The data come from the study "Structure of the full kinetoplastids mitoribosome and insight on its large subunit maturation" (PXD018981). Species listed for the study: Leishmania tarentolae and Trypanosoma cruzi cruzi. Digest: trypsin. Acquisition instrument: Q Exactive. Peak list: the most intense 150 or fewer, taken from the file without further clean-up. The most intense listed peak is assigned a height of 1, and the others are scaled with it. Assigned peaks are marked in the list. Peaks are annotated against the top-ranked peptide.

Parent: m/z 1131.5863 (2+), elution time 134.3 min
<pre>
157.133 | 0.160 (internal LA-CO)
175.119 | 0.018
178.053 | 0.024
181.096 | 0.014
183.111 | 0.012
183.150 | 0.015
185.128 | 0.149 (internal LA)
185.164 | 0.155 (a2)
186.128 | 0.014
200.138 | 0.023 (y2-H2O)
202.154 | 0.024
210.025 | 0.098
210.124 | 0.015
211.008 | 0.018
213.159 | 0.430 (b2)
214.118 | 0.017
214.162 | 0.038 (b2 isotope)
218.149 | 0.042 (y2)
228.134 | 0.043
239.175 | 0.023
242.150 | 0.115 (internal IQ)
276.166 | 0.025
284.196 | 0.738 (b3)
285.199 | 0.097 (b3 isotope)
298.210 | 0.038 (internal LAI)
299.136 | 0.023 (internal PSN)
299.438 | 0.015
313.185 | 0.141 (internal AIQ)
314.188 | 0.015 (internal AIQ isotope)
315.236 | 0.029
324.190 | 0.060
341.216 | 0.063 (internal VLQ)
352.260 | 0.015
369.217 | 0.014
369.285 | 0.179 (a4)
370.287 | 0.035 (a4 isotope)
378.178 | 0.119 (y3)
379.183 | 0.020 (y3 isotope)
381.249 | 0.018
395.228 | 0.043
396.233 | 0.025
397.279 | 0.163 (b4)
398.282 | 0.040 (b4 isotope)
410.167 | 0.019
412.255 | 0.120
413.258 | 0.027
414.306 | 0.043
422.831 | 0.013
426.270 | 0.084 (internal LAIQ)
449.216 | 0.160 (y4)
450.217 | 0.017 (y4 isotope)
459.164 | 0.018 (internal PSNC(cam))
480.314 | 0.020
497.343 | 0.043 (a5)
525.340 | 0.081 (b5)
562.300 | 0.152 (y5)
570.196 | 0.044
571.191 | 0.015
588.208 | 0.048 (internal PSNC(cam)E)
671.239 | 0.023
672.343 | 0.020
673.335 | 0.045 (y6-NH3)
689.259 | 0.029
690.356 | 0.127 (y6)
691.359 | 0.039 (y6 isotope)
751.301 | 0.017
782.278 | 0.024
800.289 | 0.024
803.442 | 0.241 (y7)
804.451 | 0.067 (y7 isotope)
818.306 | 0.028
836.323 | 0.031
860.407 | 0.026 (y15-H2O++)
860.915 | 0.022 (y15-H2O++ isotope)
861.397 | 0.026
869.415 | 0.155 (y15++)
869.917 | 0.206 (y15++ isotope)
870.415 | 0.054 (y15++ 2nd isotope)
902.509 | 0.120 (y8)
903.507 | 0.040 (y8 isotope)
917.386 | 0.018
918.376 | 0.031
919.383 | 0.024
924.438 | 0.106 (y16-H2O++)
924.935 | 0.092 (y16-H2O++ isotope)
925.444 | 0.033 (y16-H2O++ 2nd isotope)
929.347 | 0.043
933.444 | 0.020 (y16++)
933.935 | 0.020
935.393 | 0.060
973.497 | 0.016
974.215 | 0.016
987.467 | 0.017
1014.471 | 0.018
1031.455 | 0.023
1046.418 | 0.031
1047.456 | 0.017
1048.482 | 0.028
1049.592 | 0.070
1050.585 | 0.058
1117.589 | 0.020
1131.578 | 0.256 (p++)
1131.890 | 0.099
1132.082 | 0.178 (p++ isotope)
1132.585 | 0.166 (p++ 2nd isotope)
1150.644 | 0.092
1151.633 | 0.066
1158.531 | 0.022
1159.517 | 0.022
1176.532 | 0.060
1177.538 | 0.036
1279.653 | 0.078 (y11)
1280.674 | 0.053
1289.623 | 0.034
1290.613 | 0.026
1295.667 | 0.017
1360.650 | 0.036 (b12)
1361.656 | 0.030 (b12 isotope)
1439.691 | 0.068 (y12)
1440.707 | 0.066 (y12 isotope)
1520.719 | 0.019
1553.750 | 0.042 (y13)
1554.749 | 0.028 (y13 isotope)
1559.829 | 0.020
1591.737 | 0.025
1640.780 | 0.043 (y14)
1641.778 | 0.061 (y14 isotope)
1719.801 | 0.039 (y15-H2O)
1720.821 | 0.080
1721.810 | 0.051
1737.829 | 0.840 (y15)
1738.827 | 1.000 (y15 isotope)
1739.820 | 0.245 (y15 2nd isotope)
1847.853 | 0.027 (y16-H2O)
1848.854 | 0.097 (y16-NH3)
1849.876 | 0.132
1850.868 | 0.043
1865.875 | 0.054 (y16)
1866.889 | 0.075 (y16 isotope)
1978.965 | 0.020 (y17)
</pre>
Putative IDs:
1. VLAIQPSNC(cam)ETFVLQLAC(cam)AK - almost certain, 99%
Calculated mass: 2261.1548 Da | Mass error: +1.4 ppm | Cleavages seen: 15 of 19 | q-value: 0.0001 | Observed mass: 2261.158 Da